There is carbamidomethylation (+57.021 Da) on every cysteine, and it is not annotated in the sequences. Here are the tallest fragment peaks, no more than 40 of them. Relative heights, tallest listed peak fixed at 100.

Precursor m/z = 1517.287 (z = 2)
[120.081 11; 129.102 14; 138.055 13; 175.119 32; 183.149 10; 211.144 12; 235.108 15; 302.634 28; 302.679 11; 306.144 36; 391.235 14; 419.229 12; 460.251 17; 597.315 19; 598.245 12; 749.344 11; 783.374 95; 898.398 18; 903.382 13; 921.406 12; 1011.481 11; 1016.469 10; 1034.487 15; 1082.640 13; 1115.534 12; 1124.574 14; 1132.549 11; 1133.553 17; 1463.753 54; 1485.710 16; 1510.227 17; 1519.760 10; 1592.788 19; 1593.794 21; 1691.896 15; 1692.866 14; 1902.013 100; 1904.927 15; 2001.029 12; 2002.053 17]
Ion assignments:
m/z 175.119: y1
m/z 460.251: y4
m/z 597.315: y5
m/z 783.374: y7
m/z 898.398: y8
m/z 1011.481: y9
m/z 1124.574: y10
m/z 1463.753: y13
m/z 1592.788: y14
m/z 1902.013: y17
m/z 235.108: b2
m/z 306.144: b3
m/z 419.229: b4
m/z 749.344: b7
m/z 1132.549: b11
m/z 903.382: b9-NH3
m/z 1016.469: b10-NH3
m/z 1115.534: b11-NH3
m/z 391.235: a4
m/z 183.149: int PI-CO
m/z 211.144: int PI
m/z 1593.794: y14 isotope
ID: YAAISQDNGLVPIVEPEILLDGEHGIDR
Posterior probability: 99%
PTMs: none; Theoretical neutral mass: 3032.5455 Da; Intensity explained: 68%; Cleavages seen: 14 of 27; Protein: Fructose-bisphosphate aldolase (LOC100836194, I1IN47); Residues: 201-228; Neutral mass: 3032.559 Da; Stretches of unproven order: Y1-A2, S5-D7, N8-V11, P12-V14, P16-I18, G22-E23, G25-D27

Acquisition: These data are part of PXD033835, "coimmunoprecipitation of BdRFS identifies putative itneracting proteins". organism=Brachypodium distachyon. The study looks for proteins that interact with the Brachypodium distachyon Regulator of Stress and Flowering protein (BdRFS) in healthy leaf tissue. An N-terminally His-SUMO-tagged BdRFS, truncated by its first 45 residues to make it soluble, was used as bait for co-immunoprecipitation, and the eluted proteins were identified by LC-MS/MS. Recorded for this sample: material: leaf; health: healthy; extract: co-immunoprecipitation eluate, in-gel trypsin digest. Protease: trypsin. The peptide ions were fragmented by HCD; the mass spectrometer was Q Exactive HF.